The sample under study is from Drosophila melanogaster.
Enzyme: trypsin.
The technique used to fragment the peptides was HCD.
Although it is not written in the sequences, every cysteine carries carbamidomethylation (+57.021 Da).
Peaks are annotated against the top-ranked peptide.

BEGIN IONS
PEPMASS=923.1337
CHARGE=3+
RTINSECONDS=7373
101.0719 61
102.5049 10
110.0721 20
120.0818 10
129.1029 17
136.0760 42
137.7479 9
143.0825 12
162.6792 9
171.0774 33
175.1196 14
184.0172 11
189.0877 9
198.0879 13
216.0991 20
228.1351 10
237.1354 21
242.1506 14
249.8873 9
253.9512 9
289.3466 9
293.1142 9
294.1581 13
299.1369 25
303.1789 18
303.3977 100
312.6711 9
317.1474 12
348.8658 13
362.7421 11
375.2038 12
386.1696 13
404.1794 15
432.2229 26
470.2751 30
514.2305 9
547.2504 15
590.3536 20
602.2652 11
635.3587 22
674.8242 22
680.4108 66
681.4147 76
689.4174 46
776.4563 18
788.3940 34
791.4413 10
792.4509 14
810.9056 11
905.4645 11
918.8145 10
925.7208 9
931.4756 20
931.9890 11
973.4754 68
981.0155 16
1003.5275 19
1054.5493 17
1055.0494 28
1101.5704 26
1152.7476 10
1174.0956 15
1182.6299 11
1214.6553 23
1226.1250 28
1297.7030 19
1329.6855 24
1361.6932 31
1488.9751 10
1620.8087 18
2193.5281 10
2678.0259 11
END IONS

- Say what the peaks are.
  973.4754	y9
101.0719	immonium Q
136.0760	immonium Y
788.3940	y7
171.0774	b2-H2O
1055.0494	y18++ 13C
1226.1250	y21++
1101.5704	y10
432.2229	y3
299.1369	b3-H2O
1329.6855	y12
1214.6553	y11
931.4756	y16++
303.1789	y2
1620.8087	y14
1054.5493	y18++
981.0155	y17++
1174.0956	y20-NH3++
547.2504	y4
404.1794	b4
242.1506	GAL internal
175.1196	y1
386.1696	b4-H2O
317.1474	b3
375.2038	QFV internal
810.9056	y14++
120.0818	immonium F
514.2305	b5-H2O
189.0877	b2

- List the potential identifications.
  1) STQSQQFVQIYQDLKGQGALDEQR | firm

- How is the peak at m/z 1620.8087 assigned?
  mz=1620.8087; ion=y14; description=the last 14 residues (YQDLKGQGALDEQR), charge 1+